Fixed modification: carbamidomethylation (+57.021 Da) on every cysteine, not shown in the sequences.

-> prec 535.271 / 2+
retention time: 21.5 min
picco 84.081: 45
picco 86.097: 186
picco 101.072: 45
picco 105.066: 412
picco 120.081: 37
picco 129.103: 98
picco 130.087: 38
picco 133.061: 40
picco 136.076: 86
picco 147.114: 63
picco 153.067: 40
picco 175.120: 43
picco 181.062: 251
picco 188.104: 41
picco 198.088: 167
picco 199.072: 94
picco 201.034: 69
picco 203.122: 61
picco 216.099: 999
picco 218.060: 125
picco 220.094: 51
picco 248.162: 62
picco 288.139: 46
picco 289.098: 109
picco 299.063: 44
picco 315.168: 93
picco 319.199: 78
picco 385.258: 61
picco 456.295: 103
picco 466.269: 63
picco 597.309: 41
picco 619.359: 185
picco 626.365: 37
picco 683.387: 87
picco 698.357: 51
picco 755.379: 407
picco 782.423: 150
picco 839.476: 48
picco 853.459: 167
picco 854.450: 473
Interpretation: SQVGTMFATK
Confidence: near certain
Molecular formula: C46H76N12O15S
Calculated mass: 1068.5274 Da
Explained intensity: 55%
Cleavages seen: 8 of 9
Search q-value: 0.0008
Observed mass: 1068.527 Da
Order taken from the database: S1-Q2
What each peak is: 216.099 b2; 854.450 y8; 755.379 y7; 198.088 b2-H2O; 129.103 y1-H2O; 199.072 b2-NH3; 315.168 b3; 319.199 y3; 466.269 y4; 147.114 y1; 248.162 y2; 698.357 y6; 84.081 Imm-K-NH3; 101.072 Imm-Q; 597.309 y5; 188.104 a2; 130.087 y1-NH3; 120.081 Imm-F

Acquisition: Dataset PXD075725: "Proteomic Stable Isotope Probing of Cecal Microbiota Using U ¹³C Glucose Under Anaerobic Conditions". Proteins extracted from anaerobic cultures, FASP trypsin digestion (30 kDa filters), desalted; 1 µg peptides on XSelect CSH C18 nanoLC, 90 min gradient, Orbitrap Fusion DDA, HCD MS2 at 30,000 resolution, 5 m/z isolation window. Recorded for this sample: organism: mouse cecal microbiota; treatment: 100% U-13C glucose labelling; medium: deoxygenated M9 medium with 0.3 g/L sodium thioglycolate; setting: anaerobic incubation. Digested with trypsin. Instrument = Orbitrap Fusion Lumos; fragmentation = HCD.